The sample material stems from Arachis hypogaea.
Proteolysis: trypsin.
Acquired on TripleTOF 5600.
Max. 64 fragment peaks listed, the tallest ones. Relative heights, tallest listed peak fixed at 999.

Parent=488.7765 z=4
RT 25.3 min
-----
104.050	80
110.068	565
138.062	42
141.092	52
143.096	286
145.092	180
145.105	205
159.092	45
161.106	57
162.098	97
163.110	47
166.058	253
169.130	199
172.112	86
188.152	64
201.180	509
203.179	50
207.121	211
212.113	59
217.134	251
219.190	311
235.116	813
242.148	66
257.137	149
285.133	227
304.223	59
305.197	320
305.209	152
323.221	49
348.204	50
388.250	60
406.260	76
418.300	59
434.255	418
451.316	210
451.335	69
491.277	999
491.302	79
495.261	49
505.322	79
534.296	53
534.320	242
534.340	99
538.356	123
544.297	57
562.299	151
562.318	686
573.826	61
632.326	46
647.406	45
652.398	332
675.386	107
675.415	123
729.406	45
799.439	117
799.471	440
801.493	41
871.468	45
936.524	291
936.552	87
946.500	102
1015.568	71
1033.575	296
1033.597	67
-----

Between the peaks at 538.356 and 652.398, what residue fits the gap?
The two peaks differ by 114.042; this matches asparagine (N), residue mass 114.043.

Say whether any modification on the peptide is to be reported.
Modified: yes (an iTRAQ 8-plex tag on the N-terminus and an iTRAQ 8-plex tag on K12).

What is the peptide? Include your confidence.
(+304.21)-EGALMLPHFNSK(+304.21) [0.99]

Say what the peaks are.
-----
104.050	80 [?]
110.068	565 [?]
138.062	42 [?]
141.092	52 [?]
143.096	286 [?]
145.092	180 [?]
145.105	205 [?]
159.092	45 [?]
161.106	57 [?]
162.098	97 [?]
163.110	47 [?]
166.058	253 [?]
169.130	199 [?]
172.112	86 [?]
188.152	64 [?]
201.180	509 [?]
203.179	50 [?]
207.121	211 [?]
212.113	59 [?]
217.134	251 [?]
219.190	311 [?]
235.116	813 [?]
242.148	66 [?]
257.137	149 [?]
285.133	227 [?]
304.223	59 [?]
305.197	320 [?]
305.209	152 [?]
323.221	49 [?]
348.204	50 [LPH internal]
388.250	60 [?]
406.260	76 [a1]
418.300	59 [?]
434.255	418 [b1]
451.316	210 [y1]
451.335	69 [?]
491.277	999 [b2]
491.302	79 [?]
495.261	49 [?]
505.322	79 [?]
534.296	53 [?]
534.320	242 [a3]
534.340	99 [?]
538.356	123 [y2]
544.297	57 [b3-H2O]
562.299	151 [?]
562.318	686 [b3]
573.826	61 [y7²⁺]
632.326	46 [?]
647.406	45 [a4]
652.398	332 [y3]
675.386	107 [b4]
675.415	123 [?]
729.406	45 [?]
799.439	117 [?]
799.471	440 [y4]
801.493	41 [?]
871.468	45 [?]
936.524	291 [y5]
936.552	87 [?]
946.500	102 [?]
1015.568	71 [y6-H2O]
1033.575	296 [y6]
1033.597	67 [?]
-----

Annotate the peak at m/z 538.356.
m/z 538.356 is assigned as y2, that is, the last 2 residues (SK), charge 1+.